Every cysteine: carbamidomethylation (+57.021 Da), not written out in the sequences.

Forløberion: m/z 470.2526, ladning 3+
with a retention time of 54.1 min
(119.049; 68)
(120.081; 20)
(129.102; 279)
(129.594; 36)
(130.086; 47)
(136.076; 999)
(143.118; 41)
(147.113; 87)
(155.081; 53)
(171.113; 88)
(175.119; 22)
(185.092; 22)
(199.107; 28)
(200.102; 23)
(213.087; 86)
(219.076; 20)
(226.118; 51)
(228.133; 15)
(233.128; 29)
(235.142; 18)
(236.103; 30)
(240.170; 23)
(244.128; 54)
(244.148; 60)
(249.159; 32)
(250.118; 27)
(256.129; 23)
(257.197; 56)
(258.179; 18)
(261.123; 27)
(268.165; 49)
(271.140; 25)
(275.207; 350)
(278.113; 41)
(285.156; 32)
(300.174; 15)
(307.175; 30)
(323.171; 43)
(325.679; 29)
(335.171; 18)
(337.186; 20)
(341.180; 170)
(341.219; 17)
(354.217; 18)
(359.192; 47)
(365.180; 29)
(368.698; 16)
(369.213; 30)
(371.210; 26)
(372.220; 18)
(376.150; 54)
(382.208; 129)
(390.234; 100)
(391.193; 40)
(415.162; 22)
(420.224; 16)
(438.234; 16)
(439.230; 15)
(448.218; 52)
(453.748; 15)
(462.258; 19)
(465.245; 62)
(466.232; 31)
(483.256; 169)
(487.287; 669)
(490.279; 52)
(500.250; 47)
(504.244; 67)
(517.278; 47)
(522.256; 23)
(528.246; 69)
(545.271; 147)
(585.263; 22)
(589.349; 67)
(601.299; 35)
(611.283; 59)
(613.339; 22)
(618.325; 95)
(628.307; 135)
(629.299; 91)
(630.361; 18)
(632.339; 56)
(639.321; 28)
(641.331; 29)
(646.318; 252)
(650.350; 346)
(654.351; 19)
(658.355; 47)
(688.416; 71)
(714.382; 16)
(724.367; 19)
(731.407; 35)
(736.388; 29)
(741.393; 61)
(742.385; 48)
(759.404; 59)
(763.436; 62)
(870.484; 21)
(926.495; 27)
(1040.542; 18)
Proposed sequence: TPGLNYLYPDKK (99%)
Elemental formula: C66H101N15O19 | Calculated mass: 1407.7398 Da | Matched intensity: 79% | Cleavages seen: 11 of 11 | From protein: Putative outer membrane receptor (PBR_0299, D8E075) | Location: 545-556 | Organism: Segatella baroniae | Measured neutral mass: 1407.736 Da | Order taken from the database: none
Matched peaks: 147.113 = y1 | 275.207 = y2 | 390.234 = y3 | 487.287 = y4 | 244.148 = y4++ | 650.350 = y5 | 325.679 = y5++ | 763.436 = y6 | 926.495 = y7 | 1040.542 = y8 | 654.351 = y11++ | 199.107 = b2 | 256.129 = b3 | 369.213 = b4 | 483.256 = b5 | 646.318 = b6 | 759.404 = b7 | 129.102 = y1-H2O | 130.086 = y1-NH3 | 257.197 = y2-H2O | 258.179 = y2-NH3 | 129.594 = y2-NH3++ | 372.220 = y3-H2O | 235.142 = y4-H2O++ | 632.339 = y5-H2O | 465.245 = b5-H2O | 466.232 = b5-NH3 | 628.307 = b6-H2O | 629.299 = b6-NH3 | 741.393 = b7-H2O | 171.113 = a2 | 228.133 = a3 | 341.219 = a4 | 618.325 = a6 | 731.407 = a7 | 155.081 = PG internal | 185.092 = PD-CO internal | 213.087 = PD internal | 233.128 = YP-CO internal | 244.128 = DK internal | 250.118 = NY-CO internal | 261.123 = YP internal | 268.165 = PGL internal | 278.113 = NY internal | 285.156 = GLN internal | 341.180 = PDK internal | 376.150 = YPD internal | 382.208 = PGLN internal | 448.218 = GLNY internal | 504.244 = YPDK internal | 545.271 = PGLNY internal | 658.355 = PGLNYL internal | 136.076 = immonium Y

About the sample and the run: The sample analysed here came from Segatella baroniae B14. The sample: strain: B14; material: cells; medium: M2-B. Proteolytic enzyme: trypsin. Fragment spectra were generated by HCD and measured on Q Exactive HF.